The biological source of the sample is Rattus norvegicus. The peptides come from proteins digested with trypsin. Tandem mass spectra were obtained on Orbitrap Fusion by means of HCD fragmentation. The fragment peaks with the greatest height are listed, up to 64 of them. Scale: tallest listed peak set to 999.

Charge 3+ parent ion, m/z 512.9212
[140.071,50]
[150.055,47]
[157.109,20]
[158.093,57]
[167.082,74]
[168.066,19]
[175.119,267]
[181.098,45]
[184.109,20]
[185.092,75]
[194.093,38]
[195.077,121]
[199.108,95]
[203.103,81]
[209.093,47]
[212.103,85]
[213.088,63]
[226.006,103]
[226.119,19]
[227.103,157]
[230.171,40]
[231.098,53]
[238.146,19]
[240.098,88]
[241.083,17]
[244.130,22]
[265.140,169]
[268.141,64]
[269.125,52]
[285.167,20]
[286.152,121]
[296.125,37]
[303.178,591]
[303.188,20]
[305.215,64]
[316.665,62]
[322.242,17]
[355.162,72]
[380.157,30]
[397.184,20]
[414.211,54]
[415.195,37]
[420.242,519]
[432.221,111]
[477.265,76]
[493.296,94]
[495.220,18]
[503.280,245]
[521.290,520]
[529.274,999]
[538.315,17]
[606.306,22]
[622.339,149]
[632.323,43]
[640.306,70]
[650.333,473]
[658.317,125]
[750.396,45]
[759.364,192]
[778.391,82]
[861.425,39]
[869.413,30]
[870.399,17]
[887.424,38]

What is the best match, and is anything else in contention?
[TMTpro]-DTEQTEPEQR 99%

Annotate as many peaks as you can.
175.119,y1
303.178,y2
432.221,y3
529.274,y4
265.140,y4(2+)
658.317,y5
759.364,y6
887.424,y7
420.242,b1
521.290,b2
650.333,b3
778.391,b4
157.109,y1-H2O
158.093,y1-NH3
285.167,y2-H2O
286.152,y2-NH3
414.211,y3-H2O
415.195,y3-NH3
640.306,y5-H2O
869.413,y7-H2O
870.399,y7-NH3
503.280,b2-H2O
632.323,b3-H2O
861.425,b5-H2O
493.296,a2
622.339,a3
750.396,a4
199.108,int. EP-CO
203.103,int. TE-CO
209.093,int. EP-H2O
213.088,int. TE-H2O
227.103,int. EP
231.098,int. TE
355.162,int. PEQ
305.215,tag ion

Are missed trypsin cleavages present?
No.

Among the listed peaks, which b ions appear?
b1, b2, b3 and b4.